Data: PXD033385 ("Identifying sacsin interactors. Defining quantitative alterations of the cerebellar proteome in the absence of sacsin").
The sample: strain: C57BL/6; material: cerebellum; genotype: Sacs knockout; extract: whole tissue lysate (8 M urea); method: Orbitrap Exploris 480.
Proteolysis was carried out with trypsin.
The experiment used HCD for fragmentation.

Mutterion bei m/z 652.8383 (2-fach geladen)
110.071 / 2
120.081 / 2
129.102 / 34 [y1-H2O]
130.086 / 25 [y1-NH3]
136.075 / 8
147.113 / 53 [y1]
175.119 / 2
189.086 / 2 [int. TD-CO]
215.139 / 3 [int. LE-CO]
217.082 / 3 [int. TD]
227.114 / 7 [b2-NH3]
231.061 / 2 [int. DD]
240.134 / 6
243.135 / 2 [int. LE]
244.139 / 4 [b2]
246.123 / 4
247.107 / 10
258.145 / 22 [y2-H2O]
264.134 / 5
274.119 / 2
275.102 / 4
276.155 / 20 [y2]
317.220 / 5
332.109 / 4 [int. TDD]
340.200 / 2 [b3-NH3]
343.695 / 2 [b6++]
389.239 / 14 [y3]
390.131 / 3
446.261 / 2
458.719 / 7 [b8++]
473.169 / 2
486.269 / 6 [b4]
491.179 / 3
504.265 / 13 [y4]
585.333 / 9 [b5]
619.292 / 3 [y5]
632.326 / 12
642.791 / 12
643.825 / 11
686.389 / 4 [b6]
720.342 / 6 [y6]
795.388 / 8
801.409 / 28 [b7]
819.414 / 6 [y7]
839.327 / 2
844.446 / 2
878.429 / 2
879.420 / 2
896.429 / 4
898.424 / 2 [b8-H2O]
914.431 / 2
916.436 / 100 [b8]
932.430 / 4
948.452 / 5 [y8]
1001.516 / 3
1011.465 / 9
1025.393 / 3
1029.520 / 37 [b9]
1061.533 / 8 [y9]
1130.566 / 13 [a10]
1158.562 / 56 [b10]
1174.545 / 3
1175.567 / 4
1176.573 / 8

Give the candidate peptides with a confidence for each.
SRLEVTDDLEK (confident, 99%)
Further peaks fit a co-eluting peptide: QYDTYGEEGLK, 2+, precursor 651.80. Ions: 317.220 y3 | 446.261 y4 | 632.326 y6 | 795.388 y7 | 896.429 y8 | 1011.465 y9